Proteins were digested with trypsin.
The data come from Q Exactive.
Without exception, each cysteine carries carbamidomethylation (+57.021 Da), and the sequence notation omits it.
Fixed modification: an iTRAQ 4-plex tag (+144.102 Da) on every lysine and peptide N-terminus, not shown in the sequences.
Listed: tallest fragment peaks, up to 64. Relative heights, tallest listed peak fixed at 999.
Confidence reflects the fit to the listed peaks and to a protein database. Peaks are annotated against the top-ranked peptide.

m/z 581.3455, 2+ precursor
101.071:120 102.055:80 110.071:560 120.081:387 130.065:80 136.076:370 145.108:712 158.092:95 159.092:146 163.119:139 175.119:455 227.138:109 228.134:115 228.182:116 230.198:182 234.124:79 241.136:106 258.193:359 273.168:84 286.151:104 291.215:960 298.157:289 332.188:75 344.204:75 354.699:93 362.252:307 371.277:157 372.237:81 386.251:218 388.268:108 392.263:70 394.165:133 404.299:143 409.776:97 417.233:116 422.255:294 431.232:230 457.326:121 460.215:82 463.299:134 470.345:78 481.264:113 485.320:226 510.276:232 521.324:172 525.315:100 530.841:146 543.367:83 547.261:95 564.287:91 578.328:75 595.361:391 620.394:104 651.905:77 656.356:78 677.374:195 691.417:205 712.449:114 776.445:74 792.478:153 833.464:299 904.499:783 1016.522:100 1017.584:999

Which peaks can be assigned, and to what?
ion	m/z
y1 +R	175.119
y4 +NFQ	564.287
y5 +I	677.374
y6 +V	776.445
y7 +G	833.464
y7 2+	417.233
y8 +A	904.499
b1 +L	258.193
b3 +AG	386.251
b4 +V	485.320
b6 +IN	712.449
y1-NH3	158.092
y2-NH3	286.151
y4-NH3	547.261
a1	230.198
a4	457.326
int AGV	228.134
imm Q	101.071
imm F	120.081
cleaved tag	145.108

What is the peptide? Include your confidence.
- LAGVINFQR - high, 99%

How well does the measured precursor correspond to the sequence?
The calculated m/z equals 581.3467; accordingly, the error equals -2.0 ppm.

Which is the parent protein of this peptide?
26S proteasome non-ATPase regulatory subunit 12 (Psmd12, Q9D8W5), residues 409 to 417.

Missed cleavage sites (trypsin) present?
No site was missed.

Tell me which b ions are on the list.
b1, b3, b4 and b6.